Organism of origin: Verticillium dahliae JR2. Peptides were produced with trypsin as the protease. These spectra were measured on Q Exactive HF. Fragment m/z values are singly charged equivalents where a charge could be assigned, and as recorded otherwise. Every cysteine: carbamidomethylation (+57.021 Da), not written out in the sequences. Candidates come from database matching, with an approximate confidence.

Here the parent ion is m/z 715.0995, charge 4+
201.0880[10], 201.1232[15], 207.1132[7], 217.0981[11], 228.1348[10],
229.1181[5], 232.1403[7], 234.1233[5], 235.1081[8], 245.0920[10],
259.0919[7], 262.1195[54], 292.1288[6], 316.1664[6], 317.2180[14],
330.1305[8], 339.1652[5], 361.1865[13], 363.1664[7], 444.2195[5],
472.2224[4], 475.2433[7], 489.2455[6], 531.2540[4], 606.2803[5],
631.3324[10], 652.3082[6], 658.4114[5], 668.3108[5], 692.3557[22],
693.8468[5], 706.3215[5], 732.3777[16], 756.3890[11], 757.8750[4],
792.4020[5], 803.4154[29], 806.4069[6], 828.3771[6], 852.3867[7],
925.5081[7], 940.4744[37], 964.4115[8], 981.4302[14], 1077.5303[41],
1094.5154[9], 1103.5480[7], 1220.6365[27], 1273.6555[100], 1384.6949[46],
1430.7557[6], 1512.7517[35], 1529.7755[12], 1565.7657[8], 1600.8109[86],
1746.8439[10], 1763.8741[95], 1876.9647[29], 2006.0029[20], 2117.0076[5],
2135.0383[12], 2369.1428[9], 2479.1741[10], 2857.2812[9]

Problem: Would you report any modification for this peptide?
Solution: No modification to report.

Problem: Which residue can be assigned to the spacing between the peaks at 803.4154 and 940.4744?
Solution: They sit 137.0590 apart, and that matches histidine (H) (residue mass 137.0589).

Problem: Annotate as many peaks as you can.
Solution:
475.2433: y_3
631.3324: y_5
316.1664: y_5++
732.3777: y_6
803.4154: y_7
940.4744: y_8
1077.5303: y_9
1273.6555: y_11
1529.7755: y_13
1600.8109: y_14
1763.8741: y_15
1876.9647: y_16
2006.0029: y_17
2135.0383: y_18
1103.5480: y_19++
2369.1428: y_20
262.1195: b_2
361.1865: b_3
489.2455: b_4
652.3082: b_5
852.3867: b_7
981.4302: b_8
1094.5154: b_9
1384.6949: y_12-NH3
692.3557: y_12-H2O++
1512.7517: y_13-NH3
756.3890: y_13-H2O++
792.4020: y_14-NH3++
1746.8439: y_15-NH3
2479.1741: y_21-H2O
245.0920: b_2-NH3
472.2224: b_4-NH3
706.3215: b_6-NH3
964.4115: b_8-NH3
234.1233: a_2
201.0880: int. AE
207.1132: int. YA-CO
228.1348: int. VQ
235.1081: int. YA
259.0919: int. EE
292.1288: int. QY
330.1305: int. AEE
363.1664: int. QYA

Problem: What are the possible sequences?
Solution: FNVQYAEELYAQQPVHHATGVWNR
Assignment confidence: 99%

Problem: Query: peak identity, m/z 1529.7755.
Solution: The signal at m/z 1529.7755 corresponds to y_13, namely the last 13 residues (QQPVHHATGVWNR), charge 1+.

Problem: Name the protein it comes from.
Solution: Multifunctional fusion protein (VDGE_03218, A0A444RJ62), residues 200 to 223; number of other genes with the same peptide: 1.